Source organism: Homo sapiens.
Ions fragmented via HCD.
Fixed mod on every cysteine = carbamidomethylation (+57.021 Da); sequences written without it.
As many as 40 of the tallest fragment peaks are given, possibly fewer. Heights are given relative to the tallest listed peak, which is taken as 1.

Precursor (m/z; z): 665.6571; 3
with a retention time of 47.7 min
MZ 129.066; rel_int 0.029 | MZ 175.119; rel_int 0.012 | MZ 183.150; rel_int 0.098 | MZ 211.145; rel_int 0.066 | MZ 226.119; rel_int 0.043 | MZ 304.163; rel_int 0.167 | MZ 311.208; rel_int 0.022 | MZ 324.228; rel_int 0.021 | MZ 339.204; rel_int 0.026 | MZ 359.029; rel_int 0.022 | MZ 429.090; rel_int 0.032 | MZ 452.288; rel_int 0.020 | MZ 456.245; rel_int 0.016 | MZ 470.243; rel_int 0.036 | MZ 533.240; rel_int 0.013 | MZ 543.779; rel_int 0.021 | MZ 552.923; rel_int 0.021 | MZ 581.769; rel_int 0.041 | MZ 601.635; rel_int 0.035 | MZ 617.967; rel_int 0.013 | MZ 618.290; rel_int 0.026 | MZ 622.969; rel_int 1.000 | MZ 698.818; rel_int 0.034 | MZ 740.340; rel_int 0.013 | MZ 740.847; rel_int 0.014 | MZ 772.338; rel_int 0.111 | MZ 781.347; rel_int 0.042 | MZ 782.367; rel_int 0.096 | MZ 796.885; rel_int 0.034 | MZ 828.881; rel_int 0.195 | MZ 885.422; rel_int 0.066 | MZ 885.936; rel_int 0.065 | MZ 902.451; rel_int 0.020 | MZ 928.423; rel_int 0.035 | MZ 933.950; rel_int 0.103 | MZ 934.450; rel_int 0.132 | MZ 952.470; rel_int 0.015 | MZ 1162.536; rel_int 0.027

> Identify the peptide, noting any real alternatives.
GAPIIM(ox)SFPHFYQADER
Reliability: confident, 99%
Runners-up: none

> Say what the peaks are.
| m/z | ion |
|---|---|
| 129.066 | b2 |
| 175.119 | y1 |
| 226.119 | b3 |
| 304.163 | y2 |
| 311.208 | a4 |
| 324.228 | int PII |
| 339.204 | b4 |
| 452.288 | b5 |
| 533.240 | y8++ |
| 581.769 | y9++ |
| 618.290 | y5 |
| 622.969 | y15+++ |
| 698.818 | y11++ |
| 740.340 | y12-CH4SO++ |
| 740.847 | y12-CH4SO++ iso1 |
| 772.338 | y12++ |
| 781.347 | y6 |
| 796.885 | y13-CH4SO++ |
| 828.881 | y13++ |
| 885.422 | y14++ |
| 928.423 | y7 |
| 933.950 | y15++ |
| 934.450 | y15++ iso1 |
| 1162.536 | y9 |